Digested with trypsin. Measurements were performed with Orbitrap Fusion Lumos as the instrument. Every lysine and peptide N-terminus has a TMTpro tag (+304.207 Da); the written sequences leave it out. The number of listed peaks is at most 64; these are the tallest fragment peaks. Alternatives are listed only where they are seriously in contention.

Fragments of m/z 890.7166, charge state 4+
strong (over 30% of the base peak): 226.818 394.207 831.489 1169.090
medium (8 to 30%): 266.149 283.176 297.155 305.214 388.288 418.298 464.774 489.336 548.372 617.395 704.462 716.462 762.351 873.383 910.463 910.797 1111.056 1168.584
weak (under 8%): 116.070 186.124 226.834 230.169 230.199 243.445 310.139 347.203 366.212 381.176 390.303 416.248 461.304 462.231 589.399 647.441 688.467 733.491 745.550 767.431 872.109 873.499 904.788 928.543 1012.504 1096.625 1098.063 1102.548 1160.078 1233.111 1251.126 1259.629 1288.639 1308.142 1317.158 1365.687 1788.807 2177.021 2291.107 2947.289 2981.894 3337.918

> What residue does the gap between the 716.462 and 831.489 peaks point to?
Difference 115.027, in line with aspartate (D) (residue mass 115.027).

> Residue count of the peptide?
The peptide has 27 residues.

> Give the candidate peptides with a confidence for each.
LAQVDPPAQPTMETQDRVETENTGVKP
Assignment confidence: 0.99

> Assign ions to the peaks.
116.070 y1; 266.149 int PPA; 297.155 int PAQ; 305.214 cleaved tag; 310.139 int DPP; 381.176 int DPPA; 390.303 a1; 394.207 int PPAQ; 418.298 b1; 489.336 b2; 548.372 y2; 589.399 a3; 617.395 b3; 647.441 y3; 688.467 a4; 704.462 y4; 716.462 b4; 767.431 y11^2+; 831.489 b5; 910.463 y22^3+; 910.797 y22^3+ iso1; 928.543 b6; 1096.625 b8; 1111.056 y17-H2O^2+; 1160.078 y18-NH3^2+; 1168.584 y18^2+; 1169.090 y18^2+ iso1; 1259.629 y20-NH3^2+; 1308.142 y21-NH3^2+

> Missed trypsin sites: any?
Count: 1. Location: after R17.

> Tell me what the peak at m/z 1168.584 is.
Peak m/z 1168.584 -> y18^2+: the last 18 residues (PTMETQDRVETENTGVKP), charge 2+.

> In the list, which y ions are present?
y1, y2, y3, y4, y11, y18 and y22.

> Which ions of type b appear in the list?
b1, b2, b3, b4, b5, b6 and b8.